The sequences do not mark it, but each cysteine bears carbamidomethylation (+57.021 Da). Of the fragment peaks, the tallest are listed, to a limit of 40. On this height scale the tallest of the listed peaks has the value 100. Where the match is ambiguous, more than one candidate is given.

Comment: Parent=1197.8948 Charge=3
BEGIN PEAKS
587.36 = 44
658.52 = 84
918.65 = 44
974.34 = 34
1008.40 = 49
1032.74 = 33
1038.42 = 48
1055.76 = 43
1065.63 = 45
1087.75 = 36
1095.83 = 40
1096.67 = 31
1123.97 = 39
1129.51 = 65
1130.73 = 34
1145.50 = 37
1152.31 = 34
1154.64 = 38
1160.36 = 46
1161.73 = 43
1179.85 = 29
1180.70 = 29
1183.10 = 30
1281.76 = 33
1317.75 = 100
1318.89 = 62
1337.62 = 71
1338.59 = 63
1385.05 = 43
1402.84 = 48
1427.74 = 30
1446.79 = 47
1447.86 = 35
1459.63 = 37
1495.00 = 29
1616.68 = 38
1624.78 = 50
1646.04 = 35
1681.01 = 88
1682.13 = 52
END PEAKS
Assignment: M(+15.99)SDLLQDVNQQLDQTAN(+0.98)TLESTDQDIANQIRG, probability 35%; alternatively M(+15.99)SDLLQDVNQQLDQTANTLESTDQ(+0.98)DIANQIRG, probability 20%; alternatively M(+15.99)SDLLQDVNQQLDQ(+0.98)TANTLESTDQDIANQIRG, probability 15%
Same sequence; the site is what is uncertain.
Marked peaks (top candidate): y5 (587.36) | y6 (658.52) | y10 (1129.51) | y12 (1317.75) | y13 (1446.79) | y19^2 (1038.42) | y24^2 (1337.62) | b8 (918.65) | b9 (1032.74) | b30^2 (1681.01) | y12 M+1 (1318.89) | y13 M+1 (1447.86)

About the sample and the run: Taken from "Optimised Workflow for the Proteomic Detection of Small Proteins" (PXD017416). The specimen is from Bacillus subtilis subsp. subtilis str. 168. Recorded for this sample: strain: 168 trp+; material: cells (intracellular proteins); extract: Lys-C digest; method: LTQ Orbitrap Elite, CID. Fragmentation mode: CID. MS2 resolution: low (0.5 m/z tolerance).